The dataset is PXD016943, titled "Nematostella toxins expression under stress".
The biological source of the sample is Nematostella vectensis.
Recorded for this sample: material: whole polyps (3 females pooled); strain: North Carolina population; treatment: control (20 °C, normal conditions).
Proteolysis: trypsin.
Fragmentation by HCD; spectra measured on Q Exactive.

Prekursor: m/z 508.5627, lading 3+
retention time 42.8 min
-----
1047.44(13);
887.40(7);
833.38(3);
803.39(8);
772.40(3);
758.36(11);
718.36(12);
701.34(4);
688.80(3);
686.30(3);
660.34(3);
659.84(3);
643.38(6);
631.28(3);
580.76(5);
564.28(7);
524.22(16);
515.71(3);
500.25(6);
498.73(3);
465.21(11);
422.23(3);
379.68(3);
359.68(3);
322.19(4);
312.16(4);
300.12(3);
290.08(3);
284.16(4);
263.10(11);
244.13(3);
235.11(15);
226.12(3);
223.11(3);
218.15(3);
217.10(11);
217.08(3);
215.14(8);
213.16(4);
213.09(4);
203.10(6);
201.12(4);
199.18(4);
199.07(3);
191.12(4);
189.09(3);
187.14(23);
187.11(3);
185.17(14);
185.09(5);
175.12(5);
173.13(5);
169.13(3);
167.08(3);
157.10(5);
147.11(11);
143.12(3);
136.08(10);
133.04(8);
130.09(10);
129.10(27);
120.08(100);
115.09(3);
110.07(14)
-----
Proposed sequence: FDTIC[Carbamidomethyl]EGHVSC[Carbamidomethyl]AK (0.99)
PTMs: carbamidomethylation on C5 and carbamidomethylation on C11 | Molecular formula: C63H98N18O22S2 | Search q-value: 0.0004 | Organism: Nematostella vectensis
Peak annotations: imm(F) at 120.08, y1-H2O at 129.10, int(TI-CO) at 187.14, y9²⁺ at 524.22, a2 at 235.11, imm(H) at 110.07, y9 at 1047.44, b2 at 263.10, y4 at 465.21, y1 at 147.11, y7 at 758.36, y1-NH3 at 130.09, imm(C(cam)) at 133.04, int(TI) at 215.14, y5 at 564.28, y8 at 887.40, y10²⁺ at 580.76, y6 at 701.34, y2-NH3 at 201.12, y12²⁺ at 688.80, int(C[Carbamidomethyl]E) at 290.08, y2 at 218.15, y11²⁺ at 631.28, y9-NH3²⁺ at 515.71, int(DT-H2O) at 199.07, y7²⁺ at 379.68, int(DT-CO) at 189.09, int(VS) at 187.11, int(DT) at 217.08